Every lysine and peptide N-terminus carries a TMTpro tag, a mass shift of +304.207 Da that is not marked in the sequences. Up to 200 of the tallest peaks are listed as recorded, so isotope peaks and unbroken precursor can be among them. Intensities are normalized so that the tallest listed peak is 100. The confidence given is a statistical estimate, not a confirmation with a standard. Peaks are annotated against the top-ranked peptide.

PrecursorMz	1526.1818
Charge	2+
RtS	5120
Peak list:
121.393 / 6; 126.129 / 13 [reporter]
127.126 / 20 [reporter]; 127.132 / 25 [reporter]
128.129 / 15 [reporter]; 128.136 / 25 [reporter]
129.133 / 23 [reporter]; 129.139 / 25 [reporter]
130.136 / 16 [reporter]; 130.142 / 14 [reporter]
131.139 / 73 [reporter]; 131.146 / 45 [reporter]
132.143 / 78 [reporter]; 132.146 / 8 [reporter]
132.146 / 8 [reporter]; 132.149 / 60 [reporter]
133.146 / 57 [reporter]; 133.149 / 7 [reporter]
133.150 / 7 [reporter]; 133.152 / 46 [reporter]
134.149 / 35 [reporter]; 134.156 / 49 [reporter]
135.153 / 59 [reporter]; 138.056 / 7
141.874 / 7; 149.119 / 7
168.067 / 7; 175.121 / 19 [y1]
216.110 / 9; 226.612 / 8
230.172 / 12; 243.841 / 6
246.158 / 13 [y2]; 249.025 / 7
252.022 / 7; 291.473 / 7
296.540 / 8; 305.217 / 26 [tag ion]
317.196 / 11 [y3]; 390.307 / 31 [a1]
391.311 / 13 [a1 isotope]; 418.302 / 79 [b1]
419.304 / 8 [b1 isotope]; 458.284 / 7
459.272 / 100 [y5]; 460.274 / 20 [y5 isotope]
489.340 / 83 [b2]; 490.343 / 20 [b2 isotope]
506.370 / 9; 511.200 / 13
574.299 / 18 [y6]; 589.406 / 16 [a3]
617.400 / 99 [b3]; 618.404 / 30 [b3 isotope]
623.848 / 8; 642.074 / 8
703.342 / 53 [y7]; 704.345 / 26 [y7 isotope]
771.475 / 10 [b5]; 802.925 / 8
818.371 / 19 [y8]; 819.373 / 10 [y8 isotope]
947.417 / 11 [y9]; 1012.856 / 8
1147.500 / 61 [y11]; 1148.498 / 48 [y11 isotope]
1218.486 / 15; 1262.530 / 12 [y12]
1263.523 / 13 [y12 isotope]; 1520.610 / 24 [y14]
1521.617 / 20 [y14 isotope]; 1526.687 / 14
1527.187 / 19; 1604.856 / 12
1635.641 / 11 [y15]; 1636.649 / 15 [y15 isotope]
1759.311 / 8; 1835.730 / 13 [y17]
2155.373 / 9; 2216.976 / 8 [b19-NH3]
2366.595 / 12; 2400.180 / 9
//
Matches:
1) LAQPGMGGAEAEDEEDAEEDEDAAAAR 0.99
Modifications: only the fixed ones | Formula: C116[13C]7H192N32[15N]2O54S | Calculated monoisotopic mass: 3050.3219 Da | Precursor mass error: +8.9 ppm | Share of listed intensity explained: 87% | Bonds covered: 17 of 26 | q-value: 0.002 | Protein: Dapper homolog 3 (Dact3, Q0PHV7) | Species: Mus musculus | Observed mass: 3050.349 Da

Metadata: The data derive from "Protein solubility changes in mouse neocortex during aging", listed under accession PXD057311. Sampled organism(s): Mus musculus. The sample: run type: fraction series; material: neocortex; fraction: basic pH fraction 30. Protease used: trypsin. The instrument in this experiment was Orbitrap Exploris 480; ions were fragmented by HCD.